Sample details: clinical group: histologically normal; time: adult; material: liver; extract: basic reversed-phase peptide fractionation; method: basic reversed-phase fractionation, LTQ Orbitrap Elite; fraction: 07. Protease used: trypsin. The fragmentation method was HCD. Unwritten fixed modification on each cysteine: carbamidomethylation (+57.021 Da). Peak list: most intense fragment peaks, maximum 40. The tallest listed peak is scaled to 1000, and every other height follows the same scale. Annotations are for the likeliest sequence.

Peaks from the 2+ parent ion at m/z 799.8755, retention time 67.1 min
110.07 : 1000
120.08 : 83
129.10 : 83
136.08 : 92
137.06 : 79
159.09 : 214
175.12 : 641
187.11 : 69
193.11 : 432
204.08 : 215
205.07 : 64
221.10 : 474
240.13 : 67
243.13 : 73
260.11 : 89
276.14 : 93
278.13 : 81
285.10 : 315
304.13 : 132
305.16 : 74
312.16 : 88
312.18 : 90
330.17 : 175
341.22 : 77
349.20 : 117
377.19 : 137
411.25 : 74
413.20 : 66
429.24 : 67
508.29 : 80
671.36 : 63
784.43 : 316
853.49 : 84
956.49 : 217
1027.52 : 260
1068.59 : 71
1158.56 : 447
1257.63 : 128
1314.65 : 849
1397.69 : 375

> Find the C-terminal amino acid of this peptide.
Arginine [R].

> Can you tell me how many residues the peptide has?
The peptide is 14 residues long.

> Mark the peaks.
175.12 = y(1) +R | 508.29 = y(4) +SVF | 671.36 = y(5) +Y | 784.43 = y(6) +I | 956.49 = y(8) +GD | 1027.52 = y(9) +A | 1158.56 = y(10) +M | 1257.63 = y(11) +V | 1314.65 = y(12) +G | 285.10 = b(2) +HM(+15.99) | 305.16 = y(2)-NH3 | 1397.69 = y(13)-CH4SO | 221.10 = b(2)-CH4SO | 278.13 = b(3)-CH4SO | 377.19 = b(4)-CH4SO | 187.11 = internal SV | 205.07 = internal M(+15.99)G | 304.13 = internal M(+15.99)GV | 110.07 = immonium H | 120.08 = immonium F | 136.08 = immonium Y

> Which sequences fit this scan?
HM(+15.99)GVMAGDIYSVFR (very high)

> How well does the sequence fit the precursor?
The expected m/z is 799.8763, making the error -1.0 ppm.

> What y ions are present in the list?
y1, y4, y5, y6, y8, y9, y10, y11 and y12.